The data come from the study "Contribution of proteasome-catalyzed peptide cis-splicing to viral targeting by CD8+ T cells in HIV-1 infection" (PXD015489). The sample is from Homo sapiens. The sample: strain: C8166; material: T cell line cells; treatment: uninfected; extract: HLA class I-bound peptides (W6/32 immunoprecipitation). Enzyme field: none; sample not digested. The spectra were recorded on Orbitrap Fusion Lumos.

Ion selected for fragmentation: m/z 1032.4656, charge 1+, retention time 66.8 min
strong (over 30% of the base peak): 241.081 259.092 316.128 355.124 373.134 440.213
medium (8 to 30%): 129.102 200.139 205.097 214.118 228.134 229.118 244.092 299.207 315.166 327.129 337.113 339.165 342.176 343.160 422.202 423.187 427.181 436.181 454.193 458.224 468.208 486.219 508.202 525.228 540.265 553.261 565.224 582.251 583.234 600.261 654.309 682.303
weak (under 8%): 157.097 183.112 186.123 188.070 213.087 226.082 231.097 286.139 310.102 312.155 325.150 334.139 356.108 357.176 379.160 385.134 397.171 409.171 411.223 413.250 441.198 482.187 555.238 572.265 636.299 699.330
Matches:
  EENIGGVEW	99%
Molecular formula: C45H65N11O17; Calculated mass: 1031.4560 Da; Explained intensity: 42%; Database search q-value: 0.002; Protein: General transcription factor 3C polypeptide 6 (GTF3C6, Q969F1); Residues: 117-125; Organism: Homo sapiens; Precursor neutral mass: 1031.458 Da; Order not fixed by the main ion series: none
Explained peaks:
205.097: y_1
214.118: int(GGV)
228.134: int(IGG)
231.097: a_2
259.092: b_2
286.139: int(GVE)
316.128: y_2-H2O
334.139: y_2
339.165: int(ENI-H2O)
342.176: int(NIGG)
343.160: int(GGVE)
357.176: int(ENI)
373.134: b_3
458.224: a_4
468.208: b_4-H2O
486.219: b_4
525.228: b_5-H2O
572.265: a_6
582.251: b_6-H2O
583.234: b_6-NH3
600.261: b_6
682.303: b_7-NH3
699.330: b_7